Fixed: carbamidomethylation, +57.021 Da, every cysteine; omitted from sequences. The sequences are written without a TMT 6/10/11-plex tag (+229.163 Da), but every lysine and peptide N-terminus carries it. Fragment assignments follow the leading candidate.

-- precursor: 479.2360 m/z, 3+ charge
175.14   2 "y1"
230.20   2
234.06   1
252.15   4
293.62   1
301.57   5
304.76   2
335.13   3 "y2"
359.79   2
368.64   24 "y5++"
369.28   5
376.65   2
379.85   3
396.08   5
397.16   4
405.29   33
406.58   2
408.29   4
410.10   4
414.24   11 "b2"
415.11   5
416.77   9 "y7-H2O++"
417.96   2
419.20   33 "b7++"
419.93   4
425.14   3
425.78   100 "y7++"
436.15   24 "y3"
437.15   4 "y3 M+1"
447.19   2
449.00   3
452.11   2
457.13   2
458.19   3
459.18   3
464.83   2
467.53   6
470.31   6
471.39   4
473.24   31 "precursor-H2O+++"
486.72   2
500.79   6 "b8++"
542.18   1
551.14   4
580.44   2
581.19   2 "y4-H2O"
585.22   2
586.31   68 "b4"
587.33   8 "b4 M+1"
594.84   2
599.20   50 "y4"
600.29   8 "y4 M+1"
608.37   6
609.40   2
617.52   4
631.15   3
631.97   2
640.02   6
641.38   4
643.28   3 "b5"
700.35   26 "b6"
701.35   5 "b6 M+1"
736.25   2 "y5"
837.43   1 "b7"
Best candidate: ALGDGGHYTCR, 0.99
Modified residues: only the fixed ones; Molecular formula: C57[13C]4H95N18[15N]O19S; Theoretical neutral mass: 1434.6877 Da; Share of listed intensity explained: 72%; Backbone bonds with an ion: 8 of 10; Protein: Alpha-1B-glycoprotein (A1BG, P04217); Position in protein: 270-280; Measured neutral mass: 1434.686 Da; Termini: one end was not made by the enzyme

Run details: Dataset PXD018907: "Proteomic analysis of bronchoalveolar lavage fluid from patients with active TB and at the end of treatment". The material is from Homo sapiens. Experimental condition: material: bronchoalveolar lavage fluid supernatant; mixed groups: active TB pretreatment and end of treatment in one TMT set; extract: albumin and IgG depleted, C18 StageTip fractionated peptides; fraction: fraction 3. The digesting enzyme was trypsin. Instrument used: Orbitrap Fusion Lumos. Fragmentation used: CID. Fragment masses are of low resolution, good to about 0.5 m/z.